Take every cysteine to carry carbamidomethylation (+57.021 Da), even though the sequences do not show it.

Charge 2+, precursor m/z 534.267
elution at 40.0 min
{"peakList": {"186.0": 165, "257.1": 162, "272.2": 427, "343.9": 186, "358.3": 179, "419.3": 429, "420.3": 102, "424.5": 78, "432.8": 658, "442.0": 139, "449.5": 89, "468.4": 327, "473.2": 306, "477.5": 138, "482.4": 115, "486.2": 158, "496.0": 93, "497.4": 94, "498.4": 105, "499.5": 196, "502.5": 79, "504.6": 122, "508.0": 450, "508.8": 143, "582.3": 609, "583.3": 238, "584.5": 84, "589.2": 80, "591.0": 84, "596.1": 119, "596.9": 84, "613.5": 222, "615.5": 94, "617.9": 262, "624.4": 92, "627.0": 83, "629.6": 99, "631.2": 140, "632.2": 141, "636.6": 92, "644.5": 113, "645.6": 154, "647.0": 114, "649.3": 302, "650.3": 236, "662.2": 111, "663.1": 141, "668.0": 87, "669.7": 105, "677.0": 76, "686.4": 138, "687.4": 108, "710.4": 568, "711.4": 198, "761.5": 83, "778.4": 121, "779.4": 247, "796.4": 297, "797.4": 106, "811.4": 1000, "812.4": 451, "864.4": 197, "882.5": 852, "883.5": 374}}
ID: NAATQYFPR (firm, 99%)
Elemental formula: C48H70N14O14
Calculated monoisotopic mass: 1066.5196 Da
Share of listed intensity explained: 55%
Bonds covered: 7 of 8
Precursor neutral mass: 1066.519 Da
Order taken from the database: P8-R9
Marked peaks: b2 = 186.0 | b3 = 257.1 | y2 = 272.2 | b4 = 358.3 | y3 = 419.3 | y3 13C = 420.3 | y7 2+ = 442.0 | y8 2+ = 477.5 | b5 = 486.2 | y4 = 582.3 | y4 13C = 583.3 | b6 = 649.3 | y5 = 710.4 | y5 13C = 711.4 | b7-H2O = 778.4 | b7-NH3 = 779.4 | b7 = 796.4 | b7 13C = 797.4 | y6 = 811.4 | y6 13C = 812.4 | y7-H2O = 864.4 | y7 = 882.5 | y7 13C = 883.5

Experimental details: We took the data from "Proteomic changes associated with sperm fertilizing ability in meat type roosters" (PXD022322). The biological source of the sample is Gallus gallus. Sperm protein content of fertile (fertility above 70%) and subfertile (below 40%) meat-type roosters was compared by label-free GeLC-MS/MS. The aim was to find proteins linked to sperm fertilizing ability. Recorded for this sample: material: spermatozoa. Proteins were cut into peptides with trypsin. Analysis was carried out on LTQ Orbitrap Velos. Low-resolution MS/MS; allow 0.5 m/z on fragment masses.